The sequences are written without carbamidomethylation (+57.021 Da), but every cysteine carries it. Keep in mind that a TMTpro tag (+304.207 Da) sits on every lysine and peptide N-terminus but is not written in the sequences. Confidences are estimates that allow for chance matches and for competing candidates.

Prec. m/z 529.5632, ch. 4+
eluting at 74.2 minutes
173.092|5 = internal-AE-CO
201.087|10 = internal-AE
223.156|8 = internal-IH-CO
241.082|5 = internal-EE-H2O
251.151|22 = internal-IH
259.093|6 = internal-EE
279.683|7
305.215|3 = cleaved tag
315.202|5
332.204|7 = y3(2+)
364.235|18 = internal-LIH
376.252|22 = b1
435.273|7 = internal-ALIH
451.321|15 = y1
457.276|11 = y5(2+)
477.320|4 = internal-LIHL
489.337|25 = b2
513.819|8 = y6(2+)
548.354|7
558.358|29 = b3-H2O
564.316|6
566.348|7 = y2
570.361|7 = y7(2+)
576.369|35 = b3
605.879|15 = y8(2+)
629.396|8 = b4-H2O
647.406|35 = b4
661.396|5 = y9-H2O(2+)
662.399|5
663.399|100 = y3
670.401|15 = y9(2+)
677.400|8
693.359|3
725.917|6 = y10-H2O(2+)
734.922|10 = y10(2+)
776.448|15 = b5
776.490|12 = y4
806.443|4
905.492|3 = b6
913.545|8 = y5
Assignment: ALSAEEALIHLPDK
Estimated confidence: 0.99
Formula: C83[13C]14H161N19[15N]4O28 | Error: +0.2 ppm | Share of listed intensity explained: 91% | Backbone bonds with an ion: 13 of 13 | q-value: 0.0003 | Specificity: one end was not made by the enzyme

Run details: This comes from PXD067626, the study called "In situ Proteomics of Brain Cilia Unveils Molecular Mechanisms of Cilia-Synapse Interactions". In terms of species, the sample is from Mus musculus. Protein digestion was performed with trypsin. Fragmentation used: HCD.